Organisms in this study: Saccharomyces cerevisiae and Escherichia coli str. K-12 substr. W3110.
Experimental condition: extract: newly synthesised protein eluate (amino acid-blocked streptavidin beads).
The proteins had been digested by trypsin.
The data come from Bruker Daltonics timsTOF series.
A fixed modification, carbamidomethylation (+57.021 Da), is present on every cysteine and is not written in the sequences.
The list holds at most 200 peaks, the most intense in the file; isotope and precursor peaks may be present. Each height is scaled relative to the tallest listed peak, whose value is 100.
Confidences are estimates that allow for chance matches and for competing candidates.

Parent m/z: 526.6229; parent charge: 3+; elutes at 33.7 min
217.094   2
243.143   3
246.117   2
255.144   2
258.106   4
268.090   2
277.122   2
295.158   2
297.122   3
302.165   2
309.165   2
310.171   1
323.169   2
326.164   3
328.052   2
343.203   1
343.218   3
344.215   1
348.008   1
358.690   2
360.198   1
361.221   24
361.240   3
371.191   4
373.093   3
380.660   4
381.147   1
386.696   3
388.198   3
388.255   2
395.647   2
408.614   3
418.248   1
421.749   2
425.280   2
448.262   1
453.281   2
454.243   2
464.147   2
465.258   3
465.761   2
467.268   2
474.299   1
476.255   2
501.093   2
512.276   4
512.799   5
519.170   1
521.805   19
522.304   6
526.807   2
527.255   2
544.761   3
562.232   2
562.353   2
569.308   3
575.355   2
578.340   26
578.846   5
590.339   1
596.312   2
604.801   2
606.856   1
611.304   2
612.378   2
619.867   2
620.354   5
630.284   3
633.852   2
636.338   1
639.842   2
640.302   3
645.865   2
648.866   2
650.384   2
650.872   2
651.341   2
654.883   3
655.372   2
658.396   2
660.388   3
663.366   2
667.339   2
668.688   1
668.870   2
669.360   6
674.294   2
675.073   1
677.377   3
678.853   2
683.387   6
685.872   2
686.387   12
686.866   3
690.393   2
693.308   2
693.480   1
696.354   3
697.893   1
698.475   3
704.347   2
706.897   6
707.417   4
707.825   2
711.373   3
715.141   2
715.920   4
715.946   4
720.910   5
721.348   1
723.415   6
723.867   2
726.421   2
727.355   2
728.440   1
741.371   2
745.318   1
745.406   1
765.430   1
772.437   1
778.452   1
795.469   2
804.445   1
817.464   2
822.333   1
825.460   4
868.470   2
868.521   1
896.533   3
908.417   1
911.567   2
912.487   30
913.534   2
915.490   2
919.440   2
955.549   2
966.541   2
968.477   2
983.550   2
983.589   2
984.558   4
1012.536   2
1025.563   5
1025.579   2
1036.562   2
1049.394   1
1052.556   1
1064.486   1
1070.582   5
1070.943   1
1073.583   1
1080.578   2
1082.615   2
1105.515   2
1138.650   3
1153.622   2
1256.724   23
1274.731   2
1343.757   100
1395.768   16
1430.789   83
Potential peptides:
1. FSSTILSRPIDVSR (almost certain, 99%)
Chemical formula: C69H116N20O22 | Calculated monoisotopic mass: 1576.8573 Da | Precursor mass error: -6.6 ppm | Intensity explained: 55% | Bonds covered: 10 of 13 | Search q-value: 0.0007 | Measured neutral mass: 1576.847 Da | Order not fixed by the main ion series: P9-I10, V12-R14
Assignments: 1343.757 -> y12; 1430.789 -> y13; 912.487 -> y8-NH3; 578.340 -> y10++; 361.221 -> y3; 1256.724 -> y11; 521.805 -> y9++; 686.387 -> y6; 706.897 -> y13-H2O++; 522.304 -> y9++ iso1; 669.360 -> y6-NH3; 620.354 -> y11-NH3++; 578.846 -> y10++ iso1; 1025.563 -> y9-NH3; 512.799 -> y9-H2O++; 825.460 -> y7-NH3; 1138.650 -> y10-NH3; 465.258 -> y8++; 476.255 -> y4; 465.761 -> y8++ iso1; 217.094 -> b2-H2O; 619.867 -> y11-H2O++; 421.749 -> y7++; 343.203 -> y3-H2O